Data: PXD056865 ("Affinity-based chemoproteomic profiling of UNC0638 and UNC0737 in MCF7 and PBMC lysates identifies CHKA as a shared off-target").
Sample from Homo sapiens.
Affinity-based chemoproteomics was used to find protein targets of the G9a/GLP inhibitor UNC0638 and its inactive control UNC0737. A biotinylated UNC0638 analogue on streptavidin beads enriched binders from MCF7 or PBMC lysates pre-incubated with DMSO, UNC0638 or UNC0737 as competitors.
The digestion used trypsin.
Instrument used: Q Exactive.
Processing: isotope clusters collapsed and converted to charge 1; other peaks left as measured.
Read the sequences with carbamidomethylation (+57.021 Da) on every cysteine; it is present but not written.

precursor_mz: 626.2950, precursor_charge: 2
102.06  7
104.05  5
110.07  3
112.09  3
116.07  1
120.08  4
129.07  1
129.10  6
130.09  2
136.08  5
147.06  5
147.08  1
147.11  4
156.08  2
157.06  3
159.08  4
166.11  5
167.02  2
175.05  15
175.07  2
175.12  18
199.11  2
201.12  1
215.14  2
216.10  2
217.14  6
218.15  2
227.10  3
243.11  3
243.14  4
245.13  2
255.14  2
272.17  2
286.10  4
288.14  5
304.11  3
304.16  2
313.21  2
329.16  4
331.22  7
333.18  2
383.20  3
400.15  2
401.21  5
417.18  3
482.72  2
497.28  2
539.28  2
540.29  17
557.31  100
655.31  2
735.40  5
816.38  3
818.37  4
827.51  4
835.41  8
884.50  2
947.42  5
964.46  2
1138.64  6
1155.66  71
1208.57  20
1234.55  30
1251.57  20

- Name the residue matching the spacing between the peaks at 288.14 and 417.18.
  The step is 129.04; glutamate (E) has residue mass 129.04 and matches it.

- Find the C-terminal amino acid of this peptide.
  The residue is arginine (R).

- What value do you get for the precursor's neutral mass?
  It is 1250.575 Da, since (m/z − 1.00728) × 2 gives that value.

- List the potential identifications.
  * (carb)-MIEYDPERR - 0.90

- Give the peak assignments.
  - Imm-E, 102.06
- Imm-M, 104.05
- Imm-R-NH3, 112.09
- Imm-Y, 136.08
- a1+, 147.06
- b1+, 175.05
- y1+, 175.12
- internal PE-CO, 199.11
- internal PE, 227.10
- b2+, 288.14
- y2-H2O+, 313.21
- y2+, 331.22
- internal PER, 383.20
- b3+, 417.18
- y7++, 482.72
- y8++, 539.28
- y4-NH3+, 540.29
- y4+, 557.31
- y5-NH3+, 655.31
- y6-NH3+, 818.37
- y6+, 835.41
- y7-NH3+, 947.42
- y7+, 964.46
- p+, 1251.57

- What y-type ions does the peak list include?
  y1, y2, y4, y6, y7 and y8.

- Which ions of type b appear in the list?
  b1, b2 and b3.